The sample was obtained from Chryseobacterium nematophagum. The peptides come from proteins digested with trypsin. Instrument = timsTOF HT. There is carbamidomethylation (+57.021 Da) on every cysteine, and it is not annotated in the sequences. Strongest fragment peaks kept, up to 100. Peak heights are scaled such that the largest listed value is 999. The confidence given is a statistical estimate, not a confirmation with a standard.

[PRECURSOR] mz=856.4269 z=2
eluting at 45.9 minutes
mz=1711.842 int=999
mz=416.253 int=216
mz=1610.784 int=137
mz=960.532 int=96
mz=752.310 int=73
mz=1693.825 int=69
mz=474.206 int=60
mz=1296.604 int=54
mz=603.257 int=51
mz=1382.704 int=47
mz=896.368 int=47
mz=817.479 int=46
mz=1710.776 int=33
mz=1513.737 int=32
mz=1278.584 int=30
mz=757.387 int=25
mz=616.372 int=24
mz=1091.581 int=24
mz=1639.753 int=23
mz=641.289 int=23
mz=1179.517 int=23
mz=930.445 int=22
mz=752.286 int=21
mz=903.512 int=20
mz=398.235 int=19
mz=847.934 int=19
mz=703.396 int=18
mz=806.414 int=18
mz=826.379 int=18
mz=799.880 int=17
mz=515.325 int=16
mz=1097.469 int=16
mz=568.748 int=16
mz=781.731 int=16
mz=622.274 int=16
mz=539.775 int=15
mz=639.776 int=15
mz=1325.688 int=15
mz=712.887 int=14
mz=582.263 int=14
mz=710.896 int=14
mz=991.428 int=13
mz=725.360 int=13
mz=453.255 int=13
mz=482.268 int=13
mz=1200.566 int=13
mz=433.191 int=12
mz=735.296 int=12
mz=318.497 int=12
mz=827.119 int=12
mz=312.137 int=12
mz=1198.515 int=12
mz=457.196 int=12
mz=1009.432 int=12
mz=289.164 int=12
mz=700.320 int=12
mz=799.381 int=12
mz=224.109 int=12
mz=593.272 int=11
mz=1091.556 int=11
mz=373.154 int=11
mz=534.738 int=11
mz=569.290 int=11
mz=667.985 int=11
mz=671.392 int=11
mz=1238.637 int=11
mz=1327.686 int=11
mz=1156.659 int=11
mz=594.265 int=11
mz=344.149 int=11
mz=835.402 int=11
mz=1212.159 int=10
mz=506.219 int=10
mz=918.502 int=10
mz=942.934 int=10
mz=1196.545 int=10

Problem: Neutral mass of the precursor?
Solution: M = (m/z − 1.00728) × 2 = 1710.839 Da.

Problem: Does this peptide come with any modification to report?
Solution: No, none.

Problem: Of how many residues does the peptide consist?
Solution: Number of residues: 17.

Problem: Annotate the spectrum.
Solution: 416.253 -> y(4); 515.325 -> y(5); 616.372 -> y(6); 703.396 -> y(7); 903.512 -> y(9); 960.532 -> y(10); 1091.581 -> y(11); 1238.637 -> y(12); 1325.688 -> y(13); 1382.704 -> y(14); 1513.737 -> y(15); 757.387 -> y(15)^2; 1610.784 -> y(16); 474.206 -> b(5); 752.310 -> b(7); 896.368 -> b(9); 1009.432 -> b(10); 1296.604 -> b(13); 398.235 -> y(4)-H2O; 312.137 -> b(3)-H2O; 603.257 -> b(6)-H2O; 991.428 -> b(10)-H2O; 1179.517 -> b(12)-H2O; 1278.584 -> b(13)-H2O; 1711.842 -> p; 373.154 -> internal-PMGS

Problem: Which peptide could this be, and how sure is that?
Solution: TPMGSFMGSLSTVPATK (0.99)

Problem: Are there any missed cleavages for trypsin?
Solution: There are none.

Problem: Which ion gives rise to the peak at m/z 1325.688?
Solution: m/z 1325.688 represents y(13), namely the last 13 residues (SFMGSLSTVPATK), charge 1+.

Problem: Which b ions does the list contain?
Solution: b5, b7, b9, b10 and b13.